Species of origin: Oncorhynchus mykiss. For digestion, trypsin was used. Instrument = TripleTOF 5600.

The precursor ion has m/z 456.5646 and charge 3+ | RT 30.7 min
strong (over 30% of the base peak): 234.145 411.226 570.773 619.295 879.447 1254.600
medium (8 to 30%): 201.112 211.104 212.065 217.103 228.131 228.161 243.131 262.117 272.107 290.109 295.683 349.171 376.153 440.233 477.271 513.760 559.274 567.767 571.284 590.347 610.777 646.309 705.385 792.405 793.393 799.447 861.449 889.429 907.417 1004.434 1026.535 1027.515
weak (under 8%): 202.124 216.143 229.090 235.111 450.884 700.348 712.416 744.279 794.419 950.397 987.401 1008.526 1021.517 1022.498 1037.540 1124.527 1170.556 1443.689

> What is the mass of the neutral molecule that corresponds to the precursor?
A neutral mass of 1366.672 Da follows from (m/z − 1.00728) × 3.

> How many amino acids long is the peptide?
The peptide is 12 residues long.

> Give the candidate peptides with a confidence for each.
INNFSSDIKDSK
Assignment confidence: 0.99

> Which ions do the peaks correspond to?
211.104 → b2-NH3
228.131 → b2
234.145 → y2
262.117 → internal-NF
295.683 → y5++
349.171 → y3
450.884 → p-NH3+++
477.271 → y4
513.760 → y9++
567.767 → b10++
570.773 → y10++
590.347 → y5
619.295 → y11-NH3++
705.385 → y6
792.405 → y7
879.447 → y8
1254.600 → y11

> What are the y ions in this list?
y2, y3, y4, y5, y6, y7, y8, y9, y10 and y11.

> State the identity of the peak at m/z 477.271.
m/z 477.271 is labelled y4, which refers to the last 4 residues (KDSK), charge 1+.

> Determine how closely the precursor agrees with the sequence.
m/z (calc) = 456.5649; error = -0.6 ppm.

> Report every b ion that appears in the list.
b2 and b10.